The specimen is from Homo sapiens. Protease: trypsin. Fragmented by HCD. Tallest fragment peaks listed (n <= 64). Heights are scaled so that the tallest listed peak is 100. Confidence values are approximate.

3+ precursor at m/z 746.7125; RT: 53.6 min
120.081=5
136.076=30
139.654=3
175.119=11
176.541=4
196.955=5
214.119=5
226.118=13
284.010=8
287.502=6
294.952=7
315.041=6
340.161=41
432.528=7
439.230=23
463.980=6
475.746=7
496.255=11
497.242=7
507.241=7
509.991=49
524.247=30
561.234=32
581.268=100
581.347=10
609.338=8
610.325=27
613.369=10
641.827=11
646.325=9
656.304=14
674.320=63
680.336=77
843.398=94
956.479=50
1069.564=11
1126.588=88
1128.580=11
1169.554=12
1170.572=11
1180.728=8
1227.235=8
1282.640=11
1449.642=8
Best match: M[Oxidation]GGEGLLPQNVGLLYVGGYER
Conf.: 99%
Not ruled out: none in contention
Formula: C99H156N26O31S
Monoisotopic mass: 2237.1151 Da
Bonds covered: 10 of 20
From protein: mRNA-capping enzyme (RNGTT, O60942)
Species: Homo sapiens
Neutral mass: 2237.116 Da
Assignments: [(581.268, "y5"), (843.398, "y7"), (1126.588, "y10"), (680.336, "y6"), (674.320, "b7"), (956.479, "y8"), (340.161, "int(PQN)"), (561.234, "b6"), (136.076, "immonium Y"), (524.247, "y4"), (439.230, "int(PQNV)"), (656.304, "b7-18"), (226.118, "int(PQ)"), (1169.554, "b12"), (1069.564, "y9"), (175.119, "y1"), (1282.640, "b13"), (646.325, "a7"), (609.338, "int(PQNVGL)"), (214.119, "int(NV)")]